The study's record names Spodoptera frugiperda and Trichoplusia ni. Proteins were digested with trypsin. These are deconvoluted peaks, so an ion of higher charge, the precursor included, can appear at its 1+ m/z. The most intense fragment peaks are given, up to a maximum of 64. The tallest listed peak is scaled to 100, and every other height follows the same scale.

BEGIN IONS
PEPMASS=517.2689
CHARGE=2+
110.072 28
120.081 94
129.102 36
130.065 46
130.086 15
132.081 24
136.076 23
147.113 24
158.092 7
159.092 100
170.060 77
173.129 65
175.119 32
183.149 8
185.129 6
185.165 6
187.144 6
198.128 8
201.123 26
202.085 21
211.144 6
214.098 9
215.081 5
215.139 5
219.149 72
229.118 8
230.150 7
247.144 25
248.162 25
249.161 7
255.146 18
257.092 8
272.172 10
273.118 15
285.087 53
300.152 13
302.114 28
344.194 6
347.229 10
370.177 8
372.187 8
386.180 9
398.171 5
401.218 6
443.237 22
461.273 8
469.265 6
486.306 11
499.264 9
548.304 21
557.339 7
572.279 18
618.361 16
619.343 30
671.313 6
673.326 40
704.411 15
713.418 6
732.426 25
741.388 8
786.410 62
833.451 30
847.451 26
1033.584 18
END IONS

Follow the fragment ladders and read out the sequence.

Precursor m/z 517.2689 at 2+ works out to 1032.523 Da neutral mass.

y ladder, read from the C-terminal end, beginning with water plus a proton (19.018):
y1 147.113: +128.095 = K
y2 248.162: +101.049 = T
y3 347.229: +99.067 = V
y4 461.273: +114.044 = N
y5 548.304: +87.031 = S
y6 619.343: +71.039 = A
y7 732.426: +113.083 = L/I
y8 847.451: +115.025 = D
Subtract the last y ion from the whole peptide (MH+): 186.08 = W

WDLASNVTK is the matched peptide, and its calculated mass is 1032.524 Da. The masses do not tell L from I, so that choice is not read from the ladders.

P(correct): 99%
Labelled peaks: 159.09 (Imm-W); 129.10 (y1-H2O); 619.34 (y6); 302.11 (b2); 847.45 (y8); 732.43 (y7); 248.16 (y2); 147.11 (y1); 548.30 (y5); 130.09 (y1-NH3); 273.12 (ASN internal); 347.23 (y3); 372.19 (ASNV internal); 461.27 (y4); 230.15 (y2-H2O)